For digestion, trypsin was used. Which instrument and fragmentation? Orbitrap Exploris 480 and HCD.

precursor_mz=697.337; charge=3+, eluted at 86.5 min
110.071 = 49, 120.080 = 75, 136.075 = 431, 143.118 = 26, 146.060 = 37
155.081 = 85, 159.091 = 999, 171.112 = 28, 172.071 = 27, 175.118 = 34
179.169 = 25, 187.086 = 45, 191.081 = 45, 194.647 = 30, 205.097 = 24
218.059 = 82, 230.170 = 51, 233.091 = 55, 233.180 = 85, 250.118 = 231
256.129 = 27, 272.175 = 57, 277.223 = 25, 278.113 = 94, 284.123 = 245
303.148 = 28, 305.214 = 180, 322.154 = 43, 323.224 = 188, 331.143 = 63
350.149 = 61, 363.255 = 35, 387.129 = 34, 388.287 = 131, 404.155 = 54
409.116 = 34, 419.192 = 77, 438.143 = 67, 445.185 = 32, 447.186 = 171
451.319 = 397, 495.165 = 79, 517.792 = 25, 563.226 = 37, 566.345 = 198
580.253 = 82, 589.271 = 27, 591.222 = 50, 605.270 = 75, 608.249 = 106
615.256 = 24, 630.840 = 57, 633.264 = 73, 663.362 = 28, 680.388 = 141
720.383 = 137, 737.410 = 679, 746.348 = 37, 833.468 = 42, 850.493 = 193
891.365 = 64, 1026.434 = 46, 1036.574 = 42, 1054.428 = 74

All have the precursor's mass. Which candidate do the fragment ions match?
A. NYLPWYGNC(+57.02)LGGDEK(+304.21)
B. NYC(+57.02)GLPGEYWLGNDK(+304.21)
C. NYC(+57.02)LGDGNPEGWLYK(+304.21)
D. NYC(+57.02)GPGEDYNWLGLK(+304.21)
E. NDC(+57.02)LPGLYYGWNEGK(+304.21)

B, namely NYC(+57.02)GLPGEYWLGNDK(+304.21). The number of matched b and y ions is 2 for A, 12 for B, 4 for C, 4 for D and 1 for E.

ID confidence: high, 99%
Peak annotations:
136.075,immonium Y
143.118,int. GL-CO
155.081,int. PG
159.091,immonium W
171.112,int. GL
172.071,int. GN
218.059,int. C(+57.02)G
250.118,a2
278.113,b2
284.123,int. PGE
305.214,whole tag
322.154,int. YW-CO
331.143,int. C(+57.02)GL
350.149,int. YW
438.143,b3
447.186,int. PGEY
451.319,y1
495.165,b4
566.345,y2
580.253,a5
591.222,b5-NH3
608.249,b5
633.264,int. PGEYW
663.362,y3-NH3
680.388,y3
720.383,y4-NH3
737.410,y4
746.348,int. PGEYWL
833.468,y5-NH3
850.493,y5
891.365,b8
1026.434,a9
1036.574,y6
1054.428,b9